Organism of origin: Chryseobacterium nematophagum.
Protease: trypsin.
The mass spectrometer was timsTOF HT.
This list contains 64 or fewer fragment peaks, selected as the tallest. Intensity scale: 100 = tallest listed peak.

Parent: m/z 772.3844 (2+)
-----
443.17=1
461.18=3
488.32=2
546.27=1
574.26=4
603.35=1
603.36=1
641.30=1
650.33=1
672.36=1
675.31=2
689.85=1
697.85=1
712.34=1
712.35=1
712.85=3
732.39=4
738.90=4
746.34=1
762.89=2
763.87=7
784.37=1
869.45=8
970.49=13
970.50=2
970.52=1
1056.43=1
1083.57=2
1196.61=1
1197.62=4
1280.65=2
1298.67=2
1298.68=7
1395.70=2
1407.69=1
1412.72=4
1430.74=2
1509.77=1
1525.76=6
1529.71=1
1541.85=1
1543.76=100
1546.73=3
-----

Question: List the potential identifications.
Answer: MNTNITHEDIVTR, probability 99%

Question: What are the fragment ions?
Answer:
y4	488.32
y5	603.35
y6	732.39
y7	869.45
y8	970.49
y9	1083.57
y10	1197.62
y11	1298.67
y12	1412.72
b4	461.18
b5	574.26
b6	675.31
b9	1056.43
y11-H2O	1280.65
y12-NH3	1395.70
y12-H2O++	697.85
b4-H2O	443.17
a5	546.27
precursor-NH3++	763.87
precursor	1543.76

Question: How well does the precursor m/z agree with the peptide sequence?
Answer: The m/z should be 772.3803 in theory, so the error is +5.3 ppm.

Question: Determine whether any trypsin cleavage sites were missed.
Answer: Count: 0.

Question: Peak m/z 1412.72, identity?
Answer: Peak m/z 1412.72 -> y12: the last 12 residues (NTNITHEDIVTR), charge 1+.